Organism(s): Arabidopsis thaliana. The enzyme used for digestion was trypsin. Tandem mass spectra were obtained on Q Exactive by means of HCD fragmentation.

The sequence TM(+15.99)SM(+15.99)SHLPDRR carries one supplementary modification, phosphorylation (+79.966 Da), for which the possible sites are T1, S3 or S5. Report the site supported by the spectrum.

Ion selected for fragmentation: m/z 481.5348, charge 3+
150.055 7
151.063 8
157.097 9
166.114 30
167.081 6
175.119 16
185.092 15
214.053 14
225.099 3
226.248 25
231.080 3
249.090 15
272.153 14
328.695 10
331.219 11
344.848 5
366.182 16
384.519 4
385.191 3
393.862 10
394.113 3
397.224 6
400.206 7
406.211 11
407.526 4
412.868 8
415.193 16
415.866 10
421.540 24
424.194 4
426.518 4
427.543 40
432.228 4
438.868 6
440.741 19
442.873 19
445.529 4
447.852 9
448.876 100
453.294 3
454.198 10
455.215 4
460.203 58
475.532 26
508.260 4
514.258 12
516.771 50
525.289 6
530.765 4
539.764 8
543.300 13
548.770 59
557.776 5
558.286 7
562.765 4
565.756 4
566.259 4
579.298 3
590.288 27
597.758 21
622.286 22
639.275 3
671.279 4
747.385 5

Placement on S3 fits b2 at 249.090, y9^2 at 597.758 and y10^2 at 671.279; placement on T1 does not. For y7^2 at 440.741 and y8^2 at 514.258, S3 gives a match and placement on S5 gives none. The modification is assigned to S3: TM(+15.99)S(+79.97)M(+15.99)SHLPDRR.

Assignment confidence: 99%
Ions assigned: y1 175.119 | y2 331.219 | y2^2 166.114 | y4 543.300 | y4^2 272.153 | y5^2 328.695 | y6^2 397.224 | y7^2 440.741 | y8^2 514.258 | y9^2 597.758 | y10^2 671.279 | y10^3 447.852 | b2 249.090 | b6^2 394.113 | y4-H2O 525.289 | y7-NH3^2 432.228 | y9-H3PO4^2 548.770 | y9-CH4SO^2 565.756 | y10-H3PO4^2 622.286 | y10-CH4SO^2 639.275 | b2-CH4SO 185.092 | b2-H2O 231.080 | p-H3PO4^3 448.876 | p-CH4SO^3 460.203 | p-H2O^3 475.532 | int SH 225.099 | y9-CH4SO^2+i 566.259